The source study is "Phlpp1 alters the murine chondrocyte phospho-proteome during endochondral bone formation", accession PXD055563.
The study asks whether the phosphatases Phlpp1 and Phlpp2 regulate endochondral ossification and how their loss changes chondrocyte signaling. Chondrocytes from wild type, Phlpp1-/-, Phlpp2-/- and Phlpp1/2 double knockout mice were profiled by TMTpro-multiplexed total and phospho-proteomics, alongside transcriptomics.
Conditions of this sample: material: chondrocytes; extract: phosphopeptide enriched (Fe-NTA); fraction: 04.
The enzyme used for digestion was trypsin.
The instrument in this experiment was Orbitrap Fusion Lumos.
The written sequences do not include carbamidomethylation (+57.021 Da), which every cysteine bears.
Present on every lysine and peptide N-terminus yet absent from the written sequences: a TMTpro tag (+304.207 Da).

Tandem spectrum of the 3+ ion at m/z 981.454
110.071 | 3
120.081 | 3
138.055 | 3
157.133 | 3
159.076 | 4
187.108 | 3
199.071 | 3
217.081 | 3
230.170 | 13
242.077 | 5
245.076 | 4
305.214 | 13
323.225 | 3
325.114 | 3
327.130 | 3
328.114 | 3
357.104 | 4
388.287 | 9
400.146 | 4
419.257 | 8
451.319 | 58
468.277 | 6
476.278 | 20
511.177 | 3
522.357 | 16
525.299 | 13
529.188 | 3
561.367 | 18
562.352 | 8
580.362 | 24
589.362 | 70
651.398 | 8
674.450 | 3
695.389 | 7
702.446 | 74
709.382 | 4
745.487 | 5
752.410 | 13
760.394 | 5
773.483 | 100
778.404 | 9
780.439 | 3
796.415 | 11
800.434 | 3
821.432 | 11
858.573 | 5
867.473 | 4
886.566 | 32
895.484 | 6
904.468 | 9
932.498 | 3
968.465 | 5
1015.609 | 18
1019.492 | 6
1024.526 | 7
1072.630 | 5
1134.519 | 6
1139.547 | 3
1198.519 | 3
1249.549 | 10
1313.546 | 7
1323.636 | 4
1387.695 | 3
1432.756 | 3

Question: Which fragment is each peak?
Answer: y1 +K at 451.32; y2 +E at 580.36; y3 +D at 695.39; y4 +G at 752.41; b1 +N at 419.26; b2 +G at 476.28; b3 +I at 589.36; b4 +L at 702.45; b5 +A at 773.48; b6 +I at 886.57; b7 +E at 1015.61; b8 +G at 1072.63; b12 at 1432.76; y2-H2O at 562.35; y5-H3PO4 at 821.43; y6-H3PO4 at 968.47; y8-H3PO4 at 1198.52; y9-H3PO4 at 1313.55; a3 at 561.37; a4 at 674.45; a5 at 745.49; a6 at 858.57; int GT at 159.08; int DE-CO at 217.08; int DE at 245.08; tag ion at 305.21

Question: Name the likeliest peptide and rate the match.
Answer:
1) NGILAIEGTGSDVDDDM[+15.9949]S[+79.9663]GDEK - 0.99

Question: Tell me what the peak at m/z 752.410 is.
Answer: The peak at m/z 752.410 comes from y4, that is, the last 4 residues (GDEK), charge 1+.

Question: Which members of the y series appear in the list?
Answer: y1, y2, y3 and y4.